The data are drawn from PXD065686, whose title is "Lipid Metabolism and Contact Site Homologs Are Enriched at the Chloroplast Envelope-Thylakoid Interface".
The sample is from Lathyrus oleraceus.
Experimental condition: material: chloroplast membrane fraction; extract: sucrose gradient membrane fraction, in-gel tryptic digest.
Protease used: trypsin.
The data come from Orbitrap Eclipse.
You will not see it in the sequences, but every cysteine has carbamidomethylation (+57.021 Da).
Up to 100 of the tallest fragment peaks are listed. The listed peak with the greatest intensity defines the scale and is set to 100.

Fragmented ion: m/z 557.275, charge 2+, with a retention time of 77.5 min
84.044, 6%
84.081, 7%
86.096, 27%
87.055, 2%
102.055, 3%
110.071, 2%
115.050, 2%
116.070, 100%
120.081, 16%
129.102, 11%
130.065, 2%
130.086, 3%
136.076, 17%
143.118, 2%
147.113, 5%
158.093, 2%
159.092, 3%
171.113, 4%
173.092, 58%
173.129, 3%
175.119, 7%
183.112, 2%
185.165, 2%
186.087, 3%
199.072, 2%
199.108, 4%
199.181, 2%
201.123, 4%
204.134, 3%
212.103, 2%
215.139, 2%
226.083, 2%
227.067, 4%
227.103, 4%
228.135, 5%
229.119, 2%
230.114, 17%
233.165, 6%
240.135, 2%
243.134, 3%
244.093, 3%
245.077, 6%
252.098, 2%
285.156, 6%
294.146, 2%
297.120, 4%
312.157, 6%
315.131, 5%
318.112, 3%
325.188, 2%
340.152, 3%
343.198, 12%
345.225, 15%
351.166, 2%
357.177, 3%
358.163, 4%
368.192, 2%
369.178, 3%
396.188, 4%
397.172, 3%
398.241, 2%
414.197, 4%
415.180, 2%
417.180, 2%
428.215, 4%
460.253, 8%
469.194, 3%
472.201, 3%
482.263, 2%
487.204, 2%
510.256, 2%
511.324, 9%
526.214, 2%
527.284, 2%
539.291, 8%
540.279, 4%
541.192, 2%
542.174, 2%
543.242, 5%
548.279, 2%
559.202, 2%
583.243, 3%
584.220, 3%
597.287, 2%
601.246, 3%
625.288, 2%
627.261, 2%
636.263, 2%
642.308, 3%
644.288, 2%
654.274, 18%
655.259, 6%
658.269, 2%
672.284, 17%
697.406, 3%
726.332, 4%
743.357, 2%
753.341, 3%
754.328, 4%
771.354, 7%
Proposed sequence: EDIENAVLGGP
P(correct): 0.99
Observed mass: 1112.535 Da; Order not shown by the fragments: E1-D2
Assigned peaks:
immonium E-H2O: 84.044
immonium L/I: 86.096
immonium N: 87.055
a1: 102.055
internal GG: 115.050
y1: 116.070
internal AV-CO: 143.118
internal NA-CO: 158.093
internal AV: 171.113
y2: 173.092
internal NA: 186.087
internal DI-CO: 201.123
y3-H2O: 212.103
internal IE-CO: 215.139
internal EN-H2O: 226.083
b2-H2O: 227.067
internal LGG: 228.135
internal DI: 229.119
y3: 230.114
internal IE: 243.134
internal EN: 244.093
b2: 245.077
internal NAV: 285.156
internal ENA-H2O: 297.120
internal ENA: 315.131
y4-H2O: 325.188
b3-H2O: 340.152
y4: 343.198
internal IEN: 357.177
b3: 358.163
internal NAVL: 398.241
internal ENAV: 414.197
internal IENA: 428.215
b4-H2O: 469.194
internal DIEN: 472.201
b4: 487.204
b5-NH3: 584.220
b5: 601.246
a6: 644.288
b6-H2O: 654.274
b6-NH3: 655.259
b6: 672.284
a7: 743.357
b7-H2O: 753.341
b7-NH3: 754.328
b7: 771.354